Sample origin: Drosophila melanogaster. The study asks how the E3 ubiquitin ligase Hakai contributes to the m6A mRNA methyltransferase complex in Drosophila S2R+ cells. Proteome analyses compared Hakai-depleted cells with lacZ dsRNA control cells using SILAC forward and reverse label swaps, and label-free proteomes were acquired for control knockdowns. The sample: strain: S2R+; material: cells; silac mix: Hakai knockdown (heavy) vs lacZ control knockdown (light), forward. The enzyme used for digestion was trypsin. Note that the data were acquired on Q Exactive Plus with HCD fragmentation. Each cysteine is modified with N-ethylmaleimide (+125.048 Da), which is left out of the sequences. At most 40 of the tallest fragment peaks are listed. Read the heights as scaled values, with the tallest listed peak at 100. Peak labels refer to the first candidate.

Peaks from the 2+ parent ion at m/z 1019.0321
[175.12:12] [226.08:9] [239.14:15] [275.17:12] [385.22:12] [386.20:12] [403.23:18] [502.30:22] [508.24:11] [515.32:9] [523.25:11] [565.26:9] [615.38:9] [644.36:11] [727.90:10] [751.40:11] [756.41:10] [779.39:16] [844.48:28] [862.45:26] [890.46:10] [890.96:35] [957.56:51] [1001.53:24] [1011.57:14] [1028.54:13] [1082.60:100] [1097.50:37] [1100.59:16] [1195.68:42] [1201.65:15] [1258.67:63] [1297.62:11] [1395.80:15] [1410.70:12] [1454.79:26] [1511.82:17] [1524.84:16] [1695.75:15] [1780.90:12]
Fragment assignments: 275.17 [y2], 403.23 [y3], 502.30 [y4], 615.38 [y5], 1001.53 [y8], 1100.59 [y9], 1201.65 [y10], 1258.67 [y11], 1454.79 [y13], 727.90 [y13²⁺], 1511.82 [y14], 756.41 [y14²⁺], 862.45 [y16²⁺], 1780.90 [y17], 890.96 [y17²⁺], 779.39 [b8], 385.22 [y3-H2O], 386.20 [y3-NH3], 239.14 [b2-H2O], 508.24 [b5-H2O], 565.26 [b6-H2O], 751.40 [a8], 523.25 [int PDGPVG]
Sequence: (ac)-LTGPDGPVGTVEEQIVQQK [long shot, 35%]
Measured neutral mass: 2036.050 Da